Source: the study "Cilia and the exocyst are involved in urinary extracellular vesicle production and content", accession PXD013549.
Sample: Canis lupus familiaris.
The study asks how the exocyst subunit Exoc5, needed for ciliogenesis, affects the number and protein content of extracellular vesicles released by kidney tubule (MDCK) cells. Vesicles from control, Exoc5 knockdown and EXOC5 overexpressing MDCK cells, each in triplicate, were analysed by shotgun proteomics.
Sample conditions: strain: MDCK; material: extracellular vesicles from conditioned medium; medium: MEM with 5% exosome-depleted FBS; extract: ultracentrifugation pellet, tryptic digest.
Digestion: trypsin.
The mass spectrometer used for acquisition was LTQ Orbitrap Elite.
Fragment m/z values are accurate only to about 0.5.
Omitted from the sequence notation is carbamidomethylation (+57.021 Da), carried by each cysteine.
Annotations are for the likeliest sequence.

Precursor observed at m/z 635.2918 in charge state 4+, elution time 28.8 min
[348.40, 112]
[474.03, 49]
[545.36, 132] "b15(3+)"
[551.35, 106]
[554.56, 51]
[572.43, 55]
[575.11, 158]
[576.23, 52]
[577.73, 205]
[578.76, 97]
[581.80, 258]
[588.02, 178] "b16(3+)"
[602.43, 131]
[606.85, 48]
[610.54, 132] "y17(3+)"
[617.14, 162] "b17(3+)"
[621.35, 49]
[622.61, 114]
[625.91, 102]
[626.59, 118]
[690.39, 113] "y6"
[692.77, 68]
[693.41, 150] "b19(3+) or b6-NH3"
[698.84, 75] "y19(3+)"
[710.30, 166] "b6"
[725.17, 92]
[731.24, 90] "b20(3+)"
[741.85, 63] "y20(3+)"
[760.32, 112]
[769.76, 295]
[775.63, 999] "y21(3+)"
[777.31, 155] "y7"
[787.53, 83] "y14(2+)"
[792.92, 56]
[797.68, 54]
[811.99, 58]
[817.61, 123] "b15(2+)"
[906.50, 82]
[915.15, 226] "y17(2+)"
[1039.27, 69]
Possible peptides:
1. DVTEHKPSASNHSQDQSDNLSNK (confidence 99%)
Mods: none
Calculated mass: 2537.1378 Da
Error: +0.1 ppm
Matched intensity: 52%